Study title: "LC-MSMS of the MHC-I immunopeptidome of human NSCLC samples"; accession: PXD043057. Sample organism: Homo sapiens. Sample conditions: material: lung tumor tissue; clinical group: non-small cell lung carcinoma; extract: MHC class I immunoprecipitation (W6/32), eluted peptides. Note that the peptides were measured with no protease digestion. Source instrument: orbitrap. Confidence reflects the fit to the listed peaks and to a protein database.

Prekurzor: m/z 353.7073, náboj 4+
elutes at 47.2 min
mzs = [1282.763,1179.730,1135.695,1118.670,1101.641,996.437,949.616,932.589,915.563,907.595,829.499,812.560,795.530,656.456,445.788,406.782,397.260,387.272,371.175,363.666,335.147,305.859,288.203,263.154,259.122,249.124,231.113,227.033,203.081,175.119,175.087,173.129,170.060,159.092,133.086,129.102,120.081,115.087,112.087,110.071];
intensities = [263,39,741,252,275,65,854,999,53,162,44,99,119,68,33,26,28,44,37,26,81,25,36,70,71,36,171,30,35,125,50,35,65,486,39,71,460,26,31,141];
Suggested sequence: EFWHRLRVIR
Chance of being right: 99%
Close rivals: none in contention
Modifications: none; Calculated mass: 1410.7997 Da; Error: +0.3 ppm; Matched intensity: 76%; Bond coverage: 8 of 9; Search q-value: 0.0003; Protein match: Large ribosomal subunit protein uL18m (MRPL18, Q9H0U6); Taxon: Homo sapiens; Observed mass: 1410.800 Da
Interpreted peaks: 110.071 is imm. H, 112.087 is imm. R-NH3, 120.081 is imm. F, 159.092 is imm. W, 175.119 is y1, 249.124 is a2, 288.203 is y2, 387.272 is y3, 406.782 is y6 2+, 656.456 is y5, 795.530 is y6-NH3, 812.560 is y6, 932.589 is y7-NH3, 949.616 is y7, 1118.670 is y8-NH3, 1135.695 is y8, 1282.763 is y9